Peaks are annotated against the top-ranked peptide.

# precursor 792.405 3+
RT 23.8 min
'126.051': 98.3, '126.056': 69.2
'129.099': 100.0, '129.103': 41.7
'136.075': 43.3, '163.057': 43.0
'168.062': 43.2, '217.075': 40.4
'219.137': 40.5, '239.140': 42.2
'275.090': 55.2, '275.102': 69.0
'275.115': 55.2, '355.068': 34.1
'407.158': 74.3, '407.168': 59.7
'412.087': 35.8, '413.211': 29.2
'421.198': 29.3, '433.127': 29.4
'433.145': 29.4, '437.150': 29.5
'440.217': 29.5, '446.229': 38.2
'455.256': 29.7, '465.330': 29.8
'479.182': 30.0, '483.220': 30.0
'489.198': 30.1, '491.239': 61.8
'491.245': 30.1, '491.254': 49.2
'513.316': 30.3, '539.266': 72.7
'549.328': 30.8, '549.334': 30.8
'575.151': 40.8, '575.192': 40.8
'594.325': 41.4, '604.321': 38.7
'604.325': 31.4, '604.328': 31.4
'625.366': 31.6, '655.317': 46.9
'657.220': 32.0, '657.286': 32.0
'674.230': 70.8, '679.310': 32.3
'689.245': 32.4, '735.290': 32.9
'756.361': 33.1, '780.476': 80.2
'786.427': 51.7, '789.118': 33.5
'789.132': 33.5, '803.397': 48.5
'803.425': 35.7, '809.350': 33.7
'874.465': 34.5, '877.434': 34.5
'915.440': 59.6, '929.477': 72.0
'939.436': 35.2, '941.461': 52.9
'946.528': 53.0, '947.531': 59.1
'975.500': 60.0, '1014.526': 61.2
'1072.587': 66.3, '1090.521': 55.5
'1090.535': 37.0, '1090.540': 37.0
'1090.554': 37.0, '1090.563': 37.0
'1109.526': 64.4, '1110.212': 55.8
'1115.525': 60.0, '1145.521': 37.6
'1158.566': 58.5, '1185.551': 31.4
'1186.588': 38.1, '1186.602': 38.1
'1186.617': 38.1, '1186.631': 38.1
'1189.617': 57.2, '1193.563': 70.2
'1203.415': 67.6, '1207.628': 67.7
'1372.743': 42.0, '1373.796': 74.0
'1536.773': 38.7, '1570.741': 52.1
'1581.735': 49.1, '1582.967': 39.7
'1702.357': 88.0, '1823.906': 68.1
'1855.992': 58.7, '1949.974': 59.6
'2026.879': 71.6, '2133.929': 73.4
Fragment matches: 975.500 [y9], 1115.525 [b9], 1189.617 [y11], 129.103 [y1-H2O], 1186.588 [b10], 1090.535 [y10], 803.425 [y7], 877.434 [b16-H2O 2+], 874.465 [y8], 604.328 [y5], 491.245 [y4]
Leading candidate: LNEDLRSWTAVDTAAQISEQK
How sure: probable
Calculated monoisotopic mass: 2374.1765 Da
Backbone bonds with an ion: 8 of 20
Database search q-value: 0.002
Protein match: HLA class I histocompatibility antigen, alpha chain E (HLA-E, P13747)
Residues: 147-167
Observed mass: 2374.193 Da

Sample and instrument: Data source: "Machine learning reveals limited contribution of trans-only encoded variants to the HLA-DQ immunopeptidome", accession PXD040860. Source organism: Homo sapiens. Experimental condition: run type: fraction series; strain: IHW09013; material: HLA-homozygous B lymphoblastoid cells; medium: RPMI with 15% fetal bovine serum and sodium pyruvate; extract: HLA-DQ-bound peptides (SPVL3 antibody affinity eluate); fraction: RP-HPLC fraction 22. The workflow contained no protease digestion step. Mass spectrometer: TripleTOF 5600.